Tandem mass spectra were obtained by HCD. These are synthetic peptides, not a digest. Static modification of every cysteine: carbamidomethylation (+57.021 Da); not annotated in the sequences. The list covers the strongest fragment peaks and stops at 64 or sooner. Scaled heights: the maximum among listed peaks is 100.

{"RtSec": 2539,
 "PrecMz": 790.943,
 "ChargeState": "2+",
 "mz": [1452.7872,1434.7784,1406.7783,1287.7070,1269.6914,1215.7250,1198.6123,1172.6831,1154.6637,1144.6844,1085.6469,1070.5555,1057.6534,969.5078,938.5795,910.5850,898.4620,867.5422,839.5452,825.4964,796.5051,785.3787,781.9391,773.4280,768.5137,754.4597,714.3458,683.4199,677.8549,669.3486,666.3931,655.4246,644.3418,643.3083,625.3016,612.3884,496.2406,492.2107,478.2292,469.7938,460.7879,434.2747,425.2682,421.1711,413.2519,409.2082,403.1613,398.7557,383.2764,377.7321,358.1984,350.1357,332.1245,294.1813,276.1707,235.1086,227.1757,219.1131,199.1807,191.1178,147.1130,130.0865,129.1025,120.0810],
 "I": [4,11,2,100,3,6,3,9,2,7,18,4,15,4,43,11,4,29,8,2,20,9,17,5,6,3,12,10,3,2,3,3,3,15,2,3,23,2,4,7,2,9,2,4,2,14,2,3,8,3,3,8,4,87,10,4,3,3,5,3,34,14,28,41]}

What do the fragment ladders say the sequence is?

For precursor m/z 790.943 and charge 2+: neutral mass 1579.871 Da.

y ladder, starting at 19.018 for water plus a proton, read from the C-terminus:
y1 147.1130: +128.0952 = K
y2 294.1813: +147.0683 = F
y3 409.2082: +115.0269 = D
y4 496.2406: +87.0324 = S
y5 643.3083: +147.0677 = F
y6 714.3458: +71.0375 = A
y7 785.3787: +71.0329 = A
y8 898.4620: +113.0833 = L/I
y9 969.5078: +71.0458 = A
y10 1070.5555: +101.0477 = T
y11 1198.6123: +128.0568 = Q
What is left from the last y ion to MH+: 382.27 = a gap (residues unknown)

Reading the b ions from the N-terminus, with a proton (1.007) as the start:
b2 227.1757: +226.1684 = possibly L/I + L/I
b3 383.2764: +156.1007 = R
b5 612.3884: +229.1120 = a gap that could be Q + T
b6 683.4199: +71.0315 = A
b7 796.5051: +113.0852 = L/I
b8 867.5422: +71.0371 = A
b9 938.5795: +71.0373 = A
b10 1085.6469: +147.0674 = F
b11 1172.6831: +87.0362 = S
b12 1287.7070: +115.0239 = D
b13 1434.7784: +147.0714 = F
Subtracting water and the last b ion from MH+: 128.09 = K

These singly charged ions give only part of the sequence: [226.1684]RQTALAAFSDFK. L = Leu or Ile.

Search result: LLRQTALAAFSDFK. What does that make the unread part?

226.1684 = LL (calculated 226.168)
Its calculated mass is 1579.872 Da, and the precursor gives 1579.871.

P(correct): 99%
Explained peaks: imm(F) at 120.0810, y1-H2O at 129.1025, y1-NH3 at 130.0865, y1 at 147.1130, internal AF-CO at 191.1178, a2 at 199.1807, internal AF at 219.1131, b2 at 227.1757, internal FS at 235.1086, y2-H2O at 276.1707, y2 at 294.1813, internal FSD-H2O at 332.1245, internal FSD at 350.1357, b3 at 383.2764, b7^2+ at 398.7557, y3 at 409.2082, internal AFSD at 421.1711, b8-H2O^2+ at 425.2682, b8^2+ at 434.2747, b9-H2O^2+ at 460.7879, b9^2+ at 469.7938, y4-H2O at 478.2292, y4 at 496.2406, b5 at 612.3884, y5-H2O at 625.3016, y5 at 643.3083, a6 at 655.4246, b6-NH3 at 666.3931, y12-NH3^2+ at 669.3486, y12^2+ at 677.8549, b6 at 683.4199, y6 at 714.3458, a7 at 768.5137, p-H2O^2+ at 781.9391, y7 at 785.3787, b7 at 796.5051, a8 at 839.5452, b8 at 867.5422, y8 at 898.4620, a9 at 910.5850, b9 at 938.5795, y9 at 969.5078, a10 at 1057.6534, y10 at 1070.5555, b10 at 1085.6469, a11 at 1144.6844, b11-H2O at 1154.6637, b11 at 1172.6831, y11 at 1198.6123, b12-H2O at 1269.6914, b12 at 1287.7070, a13 at 1406.7783, b13 at 1434.7784